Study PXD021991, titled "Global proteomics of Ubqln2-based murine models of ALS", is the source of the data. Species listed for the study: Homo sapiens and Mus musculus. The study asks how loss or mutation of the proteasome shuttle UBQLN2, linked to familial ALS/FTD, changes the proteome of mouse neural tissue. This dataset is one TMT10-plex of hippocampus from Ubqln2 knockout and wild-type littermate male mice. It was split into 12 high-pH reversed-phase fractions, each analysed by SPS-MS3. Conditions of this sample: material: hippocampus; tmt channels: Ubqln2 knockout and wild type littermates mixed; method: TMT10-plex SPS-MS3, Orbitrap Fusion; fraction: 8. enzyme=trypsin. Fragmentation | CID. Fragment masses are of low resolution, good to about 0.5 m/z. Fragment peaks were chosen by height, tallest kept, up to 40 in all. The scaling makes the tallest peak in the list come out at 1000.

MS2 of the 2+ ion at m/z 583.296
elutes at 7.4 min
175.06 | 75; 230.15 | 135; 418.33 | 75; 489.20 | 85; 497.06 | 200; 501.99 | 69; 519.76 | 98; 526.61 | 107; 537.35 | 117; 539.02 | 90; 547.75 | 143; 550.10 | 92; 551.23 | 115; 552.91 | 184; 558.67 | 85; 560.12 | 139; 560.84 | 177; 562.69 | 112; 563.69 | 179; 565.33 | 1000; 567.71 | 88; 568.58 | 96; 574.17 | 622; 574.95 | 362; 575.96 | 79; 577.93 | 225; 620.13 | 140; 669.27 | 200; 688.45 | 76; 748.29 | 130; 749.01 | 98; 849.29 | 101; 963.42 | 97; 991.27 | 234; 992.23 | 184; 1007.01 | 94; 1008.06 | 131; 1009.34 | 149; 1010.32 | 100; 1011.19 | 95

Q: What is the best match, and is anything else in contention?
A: [+229.1629]-STAMQNER (prob. 0.99)

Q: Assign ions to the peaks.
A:
y1	175.06
b3	489.20
p-H2O(2+)	574.17
b4	620.13
y6 or b5	748.29
y7	849.29
a7	963.42
b7	991.27
b7+i	992.23

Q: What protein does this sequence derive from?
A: Bone morphogenetic protein receptor type-2 (BMPR2, Q13873, Homo sapiens), residues 522 to 529 (not unique: other genes encoding it, 1).

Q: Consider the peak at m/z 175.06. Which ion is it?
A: The signal at m/z 175.06 corresponds to y1, namely the last residue (R), charge 1+.

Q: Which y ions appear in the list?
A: y1 and y7.